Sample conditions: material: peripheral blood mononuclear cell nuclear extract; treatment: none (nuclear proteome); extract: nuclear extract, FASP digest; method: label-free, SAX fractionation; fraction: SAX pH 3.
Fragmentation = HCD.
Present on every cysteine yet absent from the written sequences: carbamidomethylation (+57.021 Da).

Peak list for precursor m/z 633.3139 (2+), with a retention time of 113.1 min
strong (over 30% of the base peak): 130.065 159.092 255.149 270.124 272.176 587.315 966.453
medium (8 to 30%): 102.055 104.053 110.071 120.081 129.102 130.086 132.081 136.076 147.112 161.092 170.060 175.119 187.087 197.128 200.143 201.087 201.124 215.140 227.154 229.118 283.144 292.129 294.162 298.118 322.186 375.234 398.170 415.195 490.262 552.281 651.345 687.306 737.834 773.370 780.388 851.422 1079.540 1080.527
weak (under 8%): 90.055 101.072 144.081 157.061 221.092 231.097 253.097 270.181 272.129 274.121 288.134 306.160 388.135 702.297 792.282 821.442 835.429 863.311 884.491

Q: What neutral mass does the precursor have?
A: 1264.613 Da, where the mass equals 2 times (m/z − 1.00728).

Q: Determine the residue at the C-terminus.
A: Residue: arginine (R).

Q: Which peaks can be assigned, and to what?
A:
- y1, 175.119
- y2, 322.186
- y4, 552.281
- y5, 651.345
- y6, 780.388
- y7, 851.422
- y8, 966.453
- y9, 1079.540
- b3, 415.195
- a2, 272.176
- imm. E, 102.055
- imm. F, 120.081
- imm. W, 159.092

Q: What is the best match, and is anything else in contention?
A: WIDAEVTEFR
Confidence: 0.99

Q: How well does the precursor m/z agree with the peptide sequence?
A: The calculated m/z is 633.3117, so the error is +3.5 ppm.